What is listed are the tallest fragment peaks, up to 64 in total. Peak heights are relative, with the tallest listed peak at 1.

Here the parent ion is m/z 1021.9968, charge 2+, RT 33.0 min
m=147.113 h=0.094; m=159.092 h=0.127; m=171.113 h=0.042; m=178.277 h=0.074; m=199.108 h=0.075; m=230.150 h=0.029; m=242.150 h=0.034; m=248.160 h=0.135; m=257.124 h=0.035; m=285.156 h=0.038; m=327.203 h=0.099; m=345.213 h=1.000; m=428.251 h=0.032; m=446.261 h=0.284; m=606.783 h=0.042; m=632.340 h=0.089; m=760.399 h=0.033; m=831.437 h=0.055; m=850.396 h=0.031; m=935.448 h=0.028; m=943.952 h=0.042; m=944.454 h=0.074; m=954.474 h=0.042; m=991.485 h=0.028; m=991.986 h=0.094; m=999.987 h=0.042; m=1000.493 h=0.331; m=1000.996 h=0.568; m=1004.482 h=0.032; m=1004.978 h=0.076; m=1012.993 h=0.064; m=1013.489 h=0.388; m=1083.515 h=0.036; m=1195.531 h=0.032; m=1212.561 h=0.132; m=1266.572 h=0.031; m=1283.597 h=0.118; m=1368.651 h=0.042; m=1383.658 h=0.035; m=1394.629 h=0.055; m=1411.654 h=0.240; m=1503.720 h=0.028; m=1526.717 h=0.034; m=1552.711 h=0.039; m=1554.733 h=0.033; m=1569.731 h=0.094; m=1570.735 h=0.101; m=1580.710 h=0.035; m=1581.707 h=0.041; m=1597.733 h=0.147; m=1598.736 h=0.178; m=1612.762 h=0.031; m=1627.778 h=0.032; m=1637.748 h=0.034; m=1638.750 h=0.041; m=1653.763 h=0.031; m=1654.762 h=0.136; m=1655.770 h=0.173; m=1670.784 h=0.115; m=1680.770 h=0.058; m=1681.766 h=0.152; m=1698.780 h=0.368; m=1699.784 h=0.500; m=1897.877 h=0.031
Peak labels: {"y3": 345.213, "b13 13C": 1699.784, "precursor-NH3++": 1013.489, "b13": 1698.780, "y4": 446.261, "b11": 1411.654, "b12 13C": 1598.736, "b13-NH3": 1681.766, "b12": 1597.733, "y2": 248.160, "b9": 1212.561, "immonium W": 159.092, "b10": 1283.597, "a13": 1670.784, "a12 13C": 1570.735, "y3-H2O": 327.203, "y1": 147.113, "a12": 1569.731, "y5": 632.340, "int TP": 199.108, "y15++ 13C": 944.454, "precursor-H2O++": 1012.993, "b13-H2O": 1680.770, "y7": 831.437, "b11-NH3": 1394.629, "y15++": 943.952, "b9++": 606.783, "int TP-CO": 171.113, "b7": 954.474, "b12-NH3 13C": 1581.707, "b2": 285.156, "b8": 1083.515, "b12-NH3": 1580.710, "a11": 1383.658, "int QQ": 257.124, "y6": 760.399, "y4-H2O": 428.251, "b9-NH3": 1195.531, "b10-NH3": 1266.572, "y13-H2O": 1612.762, "y2-H2O": 230.150, "y15-NH3++": 935.448}
Peptide matches:
1) [Carbamyl]-LQQQEQREEAQWTPTK [90%]
Modified residues: carbamylation on the N-terminus
Molecular formula: C86H135N27O31
Calculated mass: 2041.9817 Da
Precursor error: -1.3 ppm
Explained intensity: 73%
Bonds covered: 11 of 15
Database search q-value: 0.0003
Source protein: Centrosomal protein of 170 kDa (CEP170, Q5SW79)
Position in protein: 748-763
Protein's organism: Homo sapiens
Residues whose order the peaks leave open: Q3-R7

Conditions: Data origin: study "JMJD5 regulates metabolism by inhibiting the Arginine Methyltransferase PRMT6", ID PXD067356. Species listed for the study: Homo sapiens and Mus musculus. The digestion used trypsin. Measured on Orbitrap Fusion Lumos (HCD).